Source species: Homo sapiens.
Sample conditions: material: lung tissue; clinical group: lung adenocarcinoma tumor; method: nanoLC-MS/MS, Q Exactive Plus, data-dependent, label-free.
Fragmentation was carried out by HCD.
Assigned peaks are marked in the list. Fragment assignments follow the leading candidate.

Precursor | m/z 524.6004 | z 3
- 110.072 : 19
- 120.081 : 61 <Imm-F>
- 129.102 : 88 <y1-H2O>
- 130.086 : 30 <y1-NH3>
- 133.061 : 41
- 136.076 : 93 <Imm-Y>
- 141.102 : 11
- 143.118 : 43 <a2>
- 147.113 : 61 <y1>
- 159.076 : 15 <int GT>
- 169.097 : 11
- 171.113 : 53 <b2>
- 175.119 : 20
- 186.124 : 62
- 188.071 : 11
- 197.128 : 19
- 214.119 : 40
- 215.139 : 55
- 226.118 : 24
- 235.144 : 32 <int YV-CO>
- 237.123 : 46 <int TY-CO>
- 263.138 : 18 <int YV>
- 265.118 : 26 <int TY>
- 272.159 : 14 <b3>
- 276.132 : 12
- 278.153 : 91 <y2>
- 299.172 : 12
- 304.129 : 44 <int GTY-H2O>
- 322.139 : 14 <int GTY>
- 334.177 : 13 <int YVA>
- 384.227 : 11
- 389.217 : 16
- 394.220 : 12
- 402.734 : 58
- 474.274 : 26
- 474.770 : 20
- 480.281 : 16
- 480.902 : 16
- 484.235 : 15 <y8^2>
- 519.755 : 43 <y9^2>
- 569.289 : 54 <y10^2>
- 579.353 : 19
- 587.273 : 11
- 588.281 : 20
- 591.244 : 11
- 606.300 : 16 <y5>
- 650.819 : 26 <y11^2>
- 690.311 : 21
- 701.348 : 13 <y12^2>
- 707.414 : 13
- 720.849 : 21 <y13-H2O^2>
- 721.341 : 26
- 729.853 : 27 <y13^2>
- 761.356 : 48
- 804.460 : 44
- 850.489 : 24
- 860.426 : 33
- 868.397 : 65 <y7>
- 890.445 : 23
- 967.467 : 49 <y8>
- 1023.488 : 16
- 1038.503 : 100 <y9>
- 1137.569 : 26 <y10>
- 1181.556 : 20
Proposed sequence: LGTYVAVFDRGDMK
How sure: confident
Mods: none
Elemental formula: C70H110N18O21S
Error: -1.3 ppm
Explained intensity: 59%
Bonds covered: 10 of 13
Organism: Homo sapiens